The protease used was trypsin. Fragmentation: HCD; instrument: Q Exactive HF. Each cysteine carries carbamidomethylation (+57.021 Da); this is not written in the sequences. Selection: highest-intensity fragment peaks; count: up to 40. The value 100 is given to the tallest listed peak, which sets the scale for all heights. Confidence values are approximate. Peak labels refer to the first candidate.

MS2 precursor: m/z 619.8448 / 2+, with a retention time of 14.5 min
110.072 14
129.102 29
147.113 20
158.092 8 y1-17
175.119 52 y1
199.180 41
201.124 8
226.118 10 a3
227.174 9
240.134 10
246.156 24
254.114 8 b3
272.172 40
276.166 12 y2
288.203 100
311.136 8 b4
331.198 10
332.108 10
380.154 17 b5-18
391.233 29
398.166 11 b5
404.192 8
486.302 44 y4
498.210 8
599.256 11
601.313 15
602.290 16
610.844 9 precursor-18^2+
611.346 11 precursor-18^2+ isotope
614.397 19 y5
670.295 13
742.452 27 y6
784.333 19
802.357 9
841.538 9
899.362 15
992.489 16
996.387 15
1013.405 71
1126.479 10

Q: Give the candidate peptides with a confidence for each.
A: [Gln->pyro-Glu]-QAAGSVQKPLTR [99%]
Likely also present: IINDNATYCR, 2+, precursor 620.29. Ions: b2 227.174, y3 498.210, y4 599.256, y5 670.295, y7 899.362, y8 1013.405